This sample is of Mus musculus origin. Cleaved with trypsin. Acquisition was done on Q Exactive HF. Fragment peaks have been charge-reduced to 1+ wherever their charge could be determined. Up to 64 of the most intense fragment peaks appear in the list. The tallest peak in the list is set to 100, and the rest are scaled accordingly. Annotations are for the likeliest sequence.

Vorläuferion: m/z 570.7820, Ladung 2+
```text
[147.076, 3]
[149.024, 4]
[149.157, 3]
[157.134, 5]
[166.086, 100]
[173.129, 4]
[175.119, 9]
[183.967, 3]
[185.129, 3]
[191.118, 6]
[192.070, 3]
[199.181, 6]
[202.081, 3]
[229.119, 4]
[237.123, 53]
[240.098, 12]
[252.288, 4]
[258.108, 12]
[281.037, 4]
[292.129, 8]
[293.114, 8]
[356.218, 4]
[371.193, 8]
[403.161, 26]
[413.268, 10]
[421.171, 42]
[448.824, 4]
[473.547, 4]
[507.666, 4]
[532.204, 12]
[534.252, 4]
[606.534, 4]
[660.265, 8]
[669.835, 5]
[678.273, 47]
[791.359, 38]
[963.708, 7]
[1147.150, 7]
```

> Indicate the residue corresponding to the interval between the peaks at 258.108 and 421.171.
Peak-to-peak difference 163.063; matches tyrosine (Y), residue mass 163.063.

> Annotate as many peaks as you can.
m/z 166.086: y1
m/z 237.123: y2
m/z 258.108: b2
m/z 421.171: b3
m/z 678.273: b5
m/z 791.359: b6
m/z 240.098: b2-H2O
m/z 403.161: b3-H2O
m/z 532.204: b4-H2O
m/z 660.265: b5-H2O
m/z 157.134: int LA-CO
m/z 185.129: int LA
m/z 292.129: int QY
m/z 293.114: int YE
m/z 371.193: int EQI
m/z 534.252: int YEQI

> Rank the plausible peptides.
EQYEQILAF [0.99]

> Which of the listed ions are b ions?
b2, b3, b5 and b6.

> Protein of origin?
Eukaryotic translation initiation factor 2 subunit 3, X-linked (Eif2s3x, Q9Z0N1), residues 202 to 210; it is shared, with other genes numbering 2.

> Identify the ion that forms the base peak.
The identity of the m/z 166.086 peak is y1: the last residue (F), charge 1+.